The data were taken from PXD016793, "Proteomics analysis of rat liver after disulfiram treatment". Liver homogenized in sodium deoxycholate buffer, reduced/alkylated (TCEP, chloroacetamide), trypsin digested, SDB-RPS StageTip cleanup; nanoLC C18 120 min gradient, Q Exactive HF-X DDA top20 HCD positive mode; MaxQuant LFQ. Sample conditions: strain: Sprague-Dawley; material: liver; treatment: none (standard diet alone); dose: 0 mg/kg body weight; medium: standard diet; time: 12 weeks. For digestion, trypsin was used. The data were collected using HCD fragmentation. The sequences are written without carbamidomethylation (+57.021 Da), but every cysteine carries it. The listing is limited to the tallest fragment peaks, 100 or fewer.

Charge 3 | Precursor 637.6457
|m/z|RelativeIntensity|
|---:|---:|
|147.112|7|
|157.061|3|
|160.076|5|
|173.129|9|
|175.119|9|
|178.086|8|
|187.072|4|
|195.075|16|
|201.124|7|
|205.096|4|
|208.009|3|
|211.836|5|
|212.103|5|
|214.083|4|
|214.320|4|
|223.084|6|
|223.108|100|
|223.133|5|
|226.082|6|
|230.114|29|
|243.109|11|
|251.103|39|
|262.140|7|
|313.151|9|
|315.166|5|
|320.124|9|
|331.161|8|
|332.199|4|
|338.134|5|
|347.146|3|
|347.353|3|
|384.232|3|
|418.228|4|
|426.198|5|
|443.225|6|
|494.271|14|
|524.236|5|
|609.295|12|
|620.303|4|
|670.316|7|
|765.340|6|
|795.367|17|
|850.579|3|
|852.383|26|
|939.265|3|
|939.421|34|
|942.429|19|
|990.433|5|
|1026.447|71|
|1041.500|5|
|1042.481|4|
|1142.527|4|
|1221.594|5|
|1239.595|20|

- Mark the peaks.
  m/z 147.11: y1
m/z 262.14: y2
m/z 418.23: y4
m/z 670.32: y6
m/z 942.43: y9
m/z 1041.50: y10
m/z 1239.60: y12
m/z 620.30: y12(2+)
m/z 230.11: b2
m/z 331.16: b3
m/z 1221.59: y12-18
m/z 212.10: b2-18
m/z 313.15: b3-18
m/z 315.17: TVN internal
m/z 443.23: QTVN internal

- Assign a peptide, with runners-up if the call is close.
  TQTVNQPTVGSQHDGVDK - 99%

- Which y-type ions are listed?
  y1, y2, y4, y6, y9, y10 and y12.

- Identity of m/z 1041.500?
  m/z 1041.500 is due to y10, that is, the last 10 residues (VGSQHDGVDK), charge 1+.

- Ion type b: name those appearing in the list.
  b2 and b3.

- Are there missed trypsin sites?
  None were missed.